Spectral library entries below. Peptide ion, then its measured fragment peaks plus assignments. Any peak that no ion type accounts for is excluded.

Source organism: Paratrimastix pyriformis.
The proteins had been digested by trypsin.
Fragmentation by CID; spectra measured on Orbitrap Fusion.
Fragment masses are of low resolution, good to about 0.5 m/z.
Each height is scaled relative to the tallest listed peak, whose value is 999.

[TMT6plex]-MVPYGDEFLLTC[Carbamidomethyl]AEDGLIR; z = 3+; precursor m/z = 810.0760
288.2	250	y2
458.2	233	y4
460.3	326	b2
511.3	124	b7^2+
573.3	258	y5
585.0	710	b8^2+
641.2	617	b9^2+
698.1	836	b10^2+
702.3	340	y6
703.5	155	y6 isotope
739.4	185	b11-H2O^2+
748.2	356	b11^2+
773.5	302	y7
933.4	436	y8
934.5	243	y8 isotope
1014.8	276	b16^2+
1021.5	171	b7
1034.5	410	y9 or y18^2+
1071.5	999	b17^2+
1129.6	146	y10-H2O
1147.6	170	y10
1148.5	142	y10 isotope
1168.6	268	b8
1169.7	215	b8 isotope
1281.8	217	b9
1394.9	162	b10
Confidence in the match: very high, 99%

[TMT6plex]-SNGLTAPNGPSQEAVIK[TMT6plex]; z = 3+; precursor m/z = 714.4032
376.3	473	y1
377.3	38	y1 isotope
488.3	55	b3
489.3	908	y2
490.2	128	y2 isotope
550.8	110	y8^2+
579.3	67	y9^2+
588.4	267	y3
601.2	94	b4
604.3	40	b11-H2O^2+
659.4	269	y4
676.1	113	y11-H2O^2+
677.4	38	b12^2+
684.9	501	y11^2+
702.6	245	b5
741.9	284	b13^2+
773.6	999	b6
777.5	428	b14^2+
788.6	104	y5
827.0	872	b15^2+
883.6	473	b16^2+
984.6	93	b8
1041.6	70	b9
Confidence in the match: very high, 99%

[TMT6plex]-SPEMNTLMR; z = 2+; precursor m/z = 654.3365
289.3	227	a1
317.3	371	b1
520.4	55	y4
543.3	269	b3
645.5	859	p-H2O^2+
674.2	110	b4
765.4	325	y6
788.3	135	b5
871.4	101	b6-H2O
889.3	156	b6
984.5	57	b7-H2O
991.5	999	y8
992.4	133	y8 isotope
1002.6	273	b7
1133.7	220	b8
Confidence in the match: very high, 99%

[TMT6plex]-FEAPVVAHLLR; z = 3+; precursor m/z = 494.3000
175.2	61	y1
269.7	260	y4^2+
288.2	180	y2
305.4	247	y5^2+
337.8	344	b4^2+
354.9	316	y6^2+
387.2	146	b5^2+
401.3	371	y3
402.4	36	y3 isotope
436.8	213	b6^2+
453.0	212	y8^2+
506.2	91	b2
538.3	726	y4
539.3	124	y4 isotope
540.9	238	b8^2+
577.4	999	b3
597.4	215	b9^2+
609.4	830	y5
610.6	89	y5 isotope
653.9	105	b10^2+
708.4	497	y6
709.4	118	y6 isotope
807.5	59	y7
872.4	148	b6
873.5	52	b6 isotope
943.5	125	b7
944.4	42	b7 isotope
Confidence in the match: very high, 99%